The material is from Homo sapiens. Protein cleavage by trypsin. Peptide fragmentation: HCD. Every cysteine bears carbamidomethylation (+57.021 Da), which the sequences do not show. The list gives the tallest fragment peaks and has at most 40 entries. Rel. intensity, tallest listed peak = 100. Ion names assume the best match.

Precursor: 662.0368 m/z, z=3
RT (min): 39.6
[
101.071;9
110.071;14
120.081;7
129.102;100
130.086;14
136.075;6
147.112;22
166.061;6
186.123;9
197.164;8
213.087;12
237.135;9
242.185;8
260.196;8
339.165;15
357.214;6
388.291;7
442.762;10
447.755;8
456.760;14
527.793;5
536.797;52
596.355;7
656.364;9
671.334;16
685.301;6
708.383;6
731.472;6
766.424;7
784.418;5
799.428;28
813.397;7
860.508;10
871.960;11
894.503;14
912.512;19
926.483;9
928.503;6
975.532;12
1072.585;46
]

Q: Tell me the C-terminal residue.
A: Lysine (K)

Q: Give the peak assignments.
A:
y1+ +K	147.112
y2+ +L	260.196
y3+ +K	388.291
y7+	860.508
y8+ +D	975.532
y9+ +P	1072.585
y9++	536.797
y15++	871.960
y16++ +I	928.503
b2+ +KI	242.185
b3+ +D	357.214
b6+ +QEG	671.334
b7+ +K	799.428
b8+ +I	912.512
b8++	456.760
y1-H2O+	129.102
y1-NH3+	130.086
y9-H2O++	527.793
b8-H2O+	894.503
b8-H2O++	447.755
precursor-NH3+++	656.364
int. GK	186.123
int. PD	213.087
int. PDETLE	685.301
Q immonium	101.071

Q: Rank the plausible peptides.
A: KIDQEGKIPDETLEKLK (prob. 99%)

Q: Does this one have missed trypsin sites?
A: 3, namely after K1, K7 and K15.

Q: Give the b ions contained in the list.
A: b2, b3, b6, b7 and b8.

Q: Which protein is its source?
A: Complex I assembly factor ACAD9, mitochondrial (ACAD9, Q9H845), residues 86 to 102.